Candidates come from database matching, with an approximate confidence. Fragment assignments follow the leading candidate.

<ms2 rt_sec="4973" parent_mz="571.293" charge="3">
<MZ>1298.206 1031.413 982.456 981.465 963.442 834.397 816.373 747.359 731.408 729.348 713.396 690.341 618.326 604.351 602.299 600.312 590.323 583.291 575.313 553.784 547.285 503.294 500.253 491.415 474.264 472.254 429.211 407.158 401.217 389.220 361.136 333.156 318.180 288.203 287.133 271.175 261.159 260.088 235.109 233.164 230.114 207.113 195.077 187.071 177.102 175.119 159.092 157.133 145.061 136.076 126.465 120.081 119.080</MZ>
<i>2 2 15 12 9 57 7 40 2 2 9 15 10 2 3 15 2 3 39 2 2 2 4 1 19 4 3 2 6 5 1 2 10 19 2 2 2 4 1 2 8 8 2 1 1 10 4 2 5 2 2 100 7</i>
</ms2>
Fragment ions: 120.081 [imm. F], 145.061 [internal-SG], 175.119 [y1], 187.071 [internal-GE], 207.113 [internal-FS-CO], 230.114 [b2], 233.164 [internal-FL-CO], 235.109 [internal-FS], 260.088 [internal-SGD], 261.159 [internal-FL], 271.175 [y2-NH3], 287.133 [b3], 288.203 [y2], 318.180 [internal-GFL], 333.156 [internal-QGF], 361.136 [internal-SGDT], 389.220 [internal-GFLA], 407.158 [internal-FSGD], 474.264 [y4], 547.285 [b5], 575.313 [y5], 583.291 [y11++], 600.312 [b6-H2O], 618.326 [b6], 690.341 [y6], 713.396 [b7-H2O], 729.348 [y7-H2O], 731.408 [b7], 747.359 [y7], 816.373 [y8-H2O], 834.397 [y8], 963.442 [y9-H2O], 981.465 [y9]
Candidate: TQGFLALFSGDTGEIR
Posterior probability: 99%
Competing matches: none close
Modified residues: none | Calculated monoisotopic mass: 1710.8577 Da | Explained intensity: 86% | Bonds covered: 12 of 15 | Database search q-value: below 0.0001 | Protein's organism: Sordaria macrospora | Measured neutral mass: 1710.857 Da | Order not shown by the fragments: T1-Q2, F4-L5, G13-E14

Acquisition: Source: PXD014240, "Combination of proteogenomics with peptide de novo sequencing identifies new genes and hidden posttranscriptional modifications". This sample is of Sordaria macrospora origin. Sample conditions: strain: R19027 (wild type); genotype: wild type; genome: PRJNA391581; material: mycelium; time: 7 days; medium: BMM liquid medium; method: trypsin digestion, pH 8. The enzyme used for digestion was trypsin.